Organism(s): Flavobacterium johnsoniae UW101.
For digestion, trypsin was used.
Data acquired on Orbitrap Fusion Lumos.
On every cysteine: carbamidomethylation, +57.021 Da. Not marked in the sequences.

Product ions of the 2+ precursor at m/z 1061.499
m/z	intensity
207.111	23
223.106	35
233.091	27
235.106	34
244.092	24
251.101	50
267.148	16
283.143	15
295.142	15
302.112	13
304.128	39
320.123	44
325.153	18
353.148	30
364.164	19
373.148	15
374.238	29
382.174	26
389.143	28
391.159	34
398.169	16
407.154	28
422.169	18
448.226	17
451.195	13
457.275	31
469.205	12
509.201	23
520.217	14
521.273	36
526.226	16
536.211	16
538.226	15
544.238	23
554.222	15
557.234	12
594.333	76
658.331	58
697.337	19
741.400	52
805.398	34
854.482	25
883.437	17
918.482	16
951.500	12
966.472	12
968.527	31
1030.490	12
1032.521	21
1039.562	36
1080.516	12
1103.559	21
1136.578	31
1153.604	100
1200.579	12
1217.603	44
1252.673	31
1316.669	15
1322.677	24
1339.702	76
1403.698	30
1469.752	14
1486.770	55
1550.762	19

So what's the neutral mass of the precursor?
Evaluating 2 × (m/z − 1.00728) gives 2120.983 Da.

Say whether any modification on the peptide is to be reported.
Yep: oxidation on M15.

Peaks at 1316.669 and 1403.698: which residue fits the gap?
A gap of 87.029 fits serine (S), residue mass 87.032.

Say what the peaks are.
374.238 [y3 +NLK] | 521.273 [y4 +M[Oxidation]] | 658.331 [y5 +H] | 805.398 [y6 +F] | 918.482 [y7 +L] | 1032.521 [y8 +N] | 1103.559 [y9 +A] | 1217.603 [y10 +N] | 1316.669 [y11 +V] | 1403.698 [y12 +S] | 1550.762 [y13 +F] | 251.101 [b2 +YS] | 457.275 [y4-CH4SO] | 594.333 [y5-CH4SO] | 741.400 [y6-CH4SO] | 854.482 [y7-CH4SO] | 968.527 [y8-CH4SO] | 1039.562 [y9-CH4SO] | 1153.604 [y10-CH4SO] | 1200.579 [y10-NH3] | 1252.673 [y11-CH4SO] | 1339.702 [y12-CH4SO] | 1486.770 [y13-CH4SO] | 233.091 [b2-H2O] | 320.123 [b3-H2O] | 407.154 [b4-H2O] | 554.222 [b5-H2O] | 223.106 [a2] | 364.164 [int SFF-H2O] | 382.174 [int SFF] | 469.205 [int SSFF]

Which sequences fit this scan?
YSSSFFSVNANLFHM[Oxidation]NLK, firm

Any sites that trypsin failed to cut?
Missed cleavages: none.

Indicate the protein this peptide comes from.
TonB-dependent receptor (Fjoh_1260, A5FKG9), residues 672 to 689.